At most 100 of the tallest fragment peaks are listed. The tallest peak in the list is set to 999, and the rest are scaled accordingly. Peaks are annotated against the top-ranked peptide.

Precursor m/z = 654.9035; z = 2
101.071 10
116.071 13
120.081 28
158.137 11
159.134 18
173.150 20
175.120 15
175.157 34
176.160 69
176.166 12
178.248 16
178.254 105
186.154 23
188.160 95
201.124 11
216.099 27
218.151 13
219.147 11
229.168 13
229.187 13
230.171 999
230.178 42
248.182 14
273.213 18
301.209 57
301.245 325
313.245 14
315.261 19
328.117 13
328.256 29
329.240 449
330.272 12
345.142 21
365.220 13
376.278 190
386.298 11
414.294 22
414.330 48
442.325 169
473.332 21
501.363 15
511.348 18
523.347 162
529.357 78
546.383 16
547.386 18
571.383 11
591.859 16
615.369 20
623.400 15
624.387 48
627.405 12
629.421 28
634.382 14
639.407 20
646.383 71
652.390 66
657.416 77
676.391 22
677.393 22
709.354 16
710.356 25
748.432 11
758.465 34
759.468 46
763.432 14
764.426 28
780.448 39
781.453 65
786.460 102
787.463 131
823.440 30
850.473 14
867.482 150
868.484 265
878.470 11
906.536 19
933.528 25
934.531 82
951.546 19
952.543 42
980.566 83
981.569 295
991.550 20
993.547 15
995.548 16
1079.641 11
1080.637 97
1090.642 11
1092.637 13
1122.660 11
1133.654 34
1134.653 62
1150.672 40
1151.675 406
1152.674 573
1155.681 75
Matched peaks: 376.28 (y1 +K[+229.1629]), 523.35 (y2 +F), 652.39 (y3 +E), 780.45 (y4 +Q), 867.48 (y5 +S), 980.57 (y6 +I), 329.24 (b1 +[+229.1629]-V), 442.33 (b2 +I), 529.36 (b3 +S), 657.42 (b4 +Q), 786.46 (b5 +E), 933.53 (b6 +F), 634.38 (y3-H2O), 511.35 (b3-H2O), 639.41 (b4-H2O), 301.25 (a1), 414.33 (a2), 501.36 (a3), 629.42 (a4), 758.47 (a5), 345.14 (internal SQE), 101.07 (imm. Q), 120.08 (imm. F), 230.17 (whole tag)
Ranking:
  [+229.1629]-VISQEFK[+229.1629] [0.99]
Mass error: +5.3 ppm
Share of listed intensity explained: 47%
Backbone bonds with an ion: 6 of 6
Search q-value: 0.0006
Stretches of unproven order: none

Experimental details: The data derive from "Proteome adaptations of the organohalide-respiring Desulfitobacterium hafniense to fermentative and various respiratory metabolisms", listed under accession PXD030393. Sample source (organism): Desulfitobacterium hafniense DCB-2. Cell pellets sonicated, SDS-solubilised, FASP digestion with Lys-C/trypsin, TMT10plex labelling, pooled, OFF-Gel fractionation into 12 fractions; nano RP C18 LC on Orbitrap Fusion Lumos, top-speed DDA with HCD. Experimental condition: strain: DCB-2; material: cells; extract: OFF-Gel peptide fraction; fraction: 06. The digest was prepared with trypsin. The instrument in this experiment was Orbitrap Fusion Lumos; ions were fragmented by HCD.